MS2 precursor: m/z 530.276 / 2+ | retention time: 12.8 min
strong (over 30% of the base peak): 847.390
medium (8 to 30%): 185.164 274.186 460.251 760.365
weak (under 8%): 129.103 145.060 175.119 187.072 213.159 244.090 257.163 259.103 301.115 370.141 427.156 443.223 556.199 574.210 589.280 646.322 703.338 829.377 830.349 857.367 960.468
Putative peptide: VISGGGEGEVR
Reliability: 99%
Also possible: none
Mods: none; Calculated mass: 1058.5356 Da; Share of listed intensity explained: 93%; Bond coverage: 8 of 10; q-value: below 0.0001; From protein: Cilia- and flagella-associated protein 52 (CFAP52, G1T9H9); Location: 432-442; Precursor neutral mass: 1058.537 Da; Order not shown by the fragments: G6-E7, G8-E9
Annotated peaks:
SG internal 145.060
y1 175.119
a2 185.164
GE internal 187.072
b2 213.159
y2-NH3 257.163
SGGG internal 259.103
y2 274.186
GGGE internal 301.115
y4-NH3 443.223
y4 460.251
y6 646.322
y7 703.338
y8 760.365
y9-H2O 829.377
y9-NH3 830.349
y9 847.390
y10 960.468

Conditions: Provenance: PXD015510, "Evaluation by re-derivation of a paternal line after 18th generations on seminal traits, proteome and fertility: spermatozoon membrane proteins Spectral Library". Sample from Oryctolagus cuniculus cuniculus. The digest was prepared with trypsin. Spectra from TripleTOF 5600.